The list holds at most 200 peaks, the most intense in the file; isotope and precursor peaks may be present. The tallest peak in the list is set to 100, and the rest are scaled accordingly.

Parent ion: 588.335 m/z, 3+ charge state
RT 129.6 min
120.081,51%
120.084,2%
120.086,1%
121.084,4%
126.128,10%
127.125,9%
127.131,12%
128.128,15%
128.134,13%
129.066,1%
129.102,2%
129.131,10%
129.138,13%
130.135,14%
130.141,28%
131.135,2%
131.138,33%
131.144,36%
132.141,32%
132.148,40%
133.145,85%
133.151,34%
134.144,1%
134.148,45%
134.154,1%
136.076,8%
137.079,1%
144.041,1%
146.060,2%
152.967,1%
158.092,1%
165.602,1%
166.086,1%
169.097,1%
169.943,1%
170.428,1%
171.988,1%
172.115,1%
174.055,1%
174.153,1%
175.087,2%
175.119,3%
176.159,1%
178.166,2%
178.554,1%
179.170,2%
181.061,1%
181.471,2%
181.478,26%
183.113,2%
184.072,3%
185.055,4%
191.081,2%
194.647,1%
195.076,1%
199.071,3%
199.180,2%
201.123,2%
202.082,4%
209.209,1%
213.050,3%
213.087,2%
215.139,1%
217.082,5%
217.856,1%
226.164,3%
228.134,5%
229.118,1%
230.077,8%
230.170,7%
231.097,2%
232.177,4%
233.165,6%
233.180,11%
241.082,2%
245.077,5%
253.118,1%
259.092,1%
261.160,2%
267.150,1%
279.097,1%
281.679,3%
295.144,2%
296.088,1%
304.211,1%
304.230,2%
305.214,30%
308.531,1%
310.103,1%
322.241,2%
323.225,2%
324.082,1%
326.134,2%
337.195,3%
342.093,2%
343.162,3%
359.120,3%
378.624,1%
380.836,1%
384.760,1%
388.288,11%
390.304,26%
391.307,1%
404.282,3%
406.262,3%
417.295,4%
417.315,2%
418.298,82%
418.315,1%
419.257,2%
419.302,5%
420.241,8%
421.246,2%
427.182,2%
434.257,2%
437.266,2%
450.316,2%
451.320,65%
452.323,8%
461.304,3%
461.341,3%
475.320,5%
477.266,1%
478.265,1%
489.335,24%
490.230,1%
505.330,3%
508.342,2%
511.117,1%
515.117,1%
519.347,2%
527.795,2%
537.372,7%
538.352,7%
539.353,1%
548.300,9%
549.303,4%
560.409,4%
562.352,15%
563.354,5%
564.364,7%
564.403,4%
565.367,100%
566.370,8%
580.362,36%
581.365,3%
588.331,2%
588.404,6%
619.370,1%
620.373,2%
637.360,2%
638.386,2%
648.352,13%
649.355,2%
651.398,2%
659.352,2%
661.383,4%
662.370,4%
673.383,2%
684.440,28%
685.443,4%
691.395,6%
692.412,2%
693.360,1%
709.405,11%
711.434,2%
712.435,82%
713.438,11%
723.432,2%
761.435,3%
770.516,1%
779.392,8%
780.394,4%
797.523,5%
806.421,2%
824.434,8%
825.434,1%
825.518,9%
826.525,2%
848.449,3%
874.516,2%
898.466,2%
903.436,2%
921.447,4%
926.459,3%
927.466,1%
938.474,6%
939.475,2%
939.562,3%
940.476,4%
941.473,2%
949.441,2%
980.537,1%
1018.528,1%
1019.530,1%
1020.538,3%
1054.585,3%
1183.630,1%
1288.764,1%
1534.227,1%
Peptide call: [+304.2071]-IFFINDEEK[+304.2071] (confident)
Elemental formula: C70[13C]14H129N13[15N]4O23; Calculated monoisotopic mass: 1761.9798 Da; Matched intensity: 75%; Backbone bonds with an ion: 8 of 8; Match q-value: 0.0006; Species: Mus musculus; Residues whose order the peaks leave open: none
Peak identities: 120.081 -> Imm-F; 121.084 -> Imm-F+i; 126.128 -> reporter ion; 127.125 -> reporter ion; 127.131 -> reporter ion; 128.128 -> reporter ion; 128.134 -> reporter ion; 129.131 -> reporter ion; 129.138 -> reporter ion; 130.135 -> reporter ion; 130.141 -> reporter ion; 131.135 -> reporter ion; 131.138 -> reporter ion; 131.144 -> reporter ion; 132.141 -> reporter ion; 132.148 -> reporter ion; 133.145 -> reporter ion; 133.151 -> reporter ion; 134.144 -> reporter ion; 134.148 -> reporter ion; 134.154 -> reporter ion; 202.082 -> internal ND-CO; 217.082 -> internal DE-CO; 226.164 -> y1^2; 228.134 -> internal IN; 230.077 -> internal ND; 231.097 -> internal EE-CO; 233.165 -> internal FI-CO; 241.082 -> internal EE-H2O; 245.077 -> internal DE; 259.092 -> internal EE; 261.160 -> internal FI; 267.150 -> internal FF-CO; 281.679 -> y2-H2O^2; 295.144 -> internal FF; 305.214 -> intact tag; 343.162 -> internal IND; 359.120 -> internal NDE; 390.304 -> a1; 391.307 -> a1+i; 418.298 -> b1; 419.302 -> b1+i; 451.320 -> y1; 452.323 -> y1+i; 490.230 -> internal FIND; 537.372 -> a2; 562.352 -> y2-H2O; 563.354 -> y2-H2O+i; 565.367 -> b2; 566.370 -> b2+i; 580.362 -> y2; 581.365 -> y2+i; 588.331 -> parent^3; 684.440 -> a3; 685.443 -> a3+i; 691.395 -> y3-H2O; 709.405 -> y3; 712.435 -> b3; 713.438 -> b3+i; 797.523 -> a4; 806.421 -> y4-H2O; 824.434 -> y4; 825.434 -> y4+i; 825.518 -> b4; 826.525 -> b4+i; 921.447 -> y5-NH3; 938.474 -> y5; 939.475 -> y5+i; 939.562 -> b5; 1054.585 -> b6; 1183.630 -> b7

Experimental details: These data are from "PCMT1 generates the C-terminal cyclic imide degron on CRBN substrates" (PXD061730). Organisms in this study: Homo sapiens and Mus musculus. Sample conditions: run type: fraction series; material: hippocampus; tmt channels: wild type and Crbn knockout mice (4 each); fraction: 14. Digestion enzyme: trypsin. Acquisition details: instrument Orbitrap Eclipse, fragmentation HCD.